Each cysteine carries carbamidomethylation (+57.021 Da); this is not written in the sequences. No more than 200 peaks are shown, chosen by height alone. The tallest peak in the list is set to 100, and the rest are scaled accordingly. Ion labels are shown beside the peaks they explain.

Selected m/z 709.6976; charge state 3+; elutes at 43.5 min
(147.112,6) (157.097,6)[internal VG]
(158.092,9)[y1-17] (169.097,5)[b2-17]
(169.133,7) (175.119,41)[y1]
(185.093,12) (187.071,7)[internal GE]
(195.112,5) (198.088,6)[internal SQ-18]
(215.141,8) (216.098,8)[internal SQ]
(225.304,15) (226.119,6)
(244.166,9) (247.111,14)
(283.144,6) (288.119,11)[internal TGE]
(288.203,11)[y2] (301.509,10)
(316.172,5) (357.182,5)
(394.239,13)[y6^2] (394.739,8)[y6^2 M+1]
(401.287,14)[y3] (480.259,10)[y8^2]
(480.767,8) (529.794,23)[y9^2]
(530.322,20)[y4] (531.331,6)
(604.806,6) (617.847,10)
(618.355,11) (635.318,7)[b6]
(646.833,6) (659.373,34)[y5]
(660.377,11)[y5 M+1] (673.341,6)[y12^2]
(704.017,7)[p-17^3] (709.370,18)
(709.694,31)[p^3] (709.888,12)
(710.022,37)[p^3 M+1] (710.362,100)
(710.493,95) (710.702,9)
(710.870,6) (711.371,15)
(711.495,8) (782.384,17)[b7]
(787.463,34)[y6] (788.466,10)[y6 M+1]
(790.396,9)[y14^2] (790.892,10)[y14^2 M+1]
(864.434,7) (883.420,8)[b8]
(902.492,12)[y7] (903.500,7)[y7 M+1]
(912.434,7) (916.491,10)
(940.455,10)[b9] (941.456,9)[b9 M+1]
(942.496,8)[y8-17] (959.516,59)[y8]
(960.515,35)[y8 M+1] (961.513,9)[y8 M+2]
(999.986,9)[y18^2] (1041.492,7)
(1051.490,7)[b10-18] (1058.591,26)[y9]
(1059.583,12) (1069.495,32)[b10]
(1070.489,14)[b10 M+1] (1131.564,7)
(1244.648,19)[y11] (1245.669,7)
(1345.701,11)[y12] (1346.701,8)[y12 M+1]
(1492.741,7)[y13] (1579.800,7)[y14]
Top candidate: KGSQFSFTGEVGDKEELLR
Reliability: 99%
Modifications: none; Theoretical neutral mass: 2126.0644 Da; Intensity explained: 60%; Bonds covered: 15 of 18; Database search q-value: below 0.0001; Observed mass: 2126.071 Da; Residues whose order the peaks leave open: G2-F5

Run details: Sample origin: Streptomyces peucetius subsp. caesius. Protein cleavage by trypsin. For these measurements the instrument was Q Exactive HF and fragmentation was done by HCD.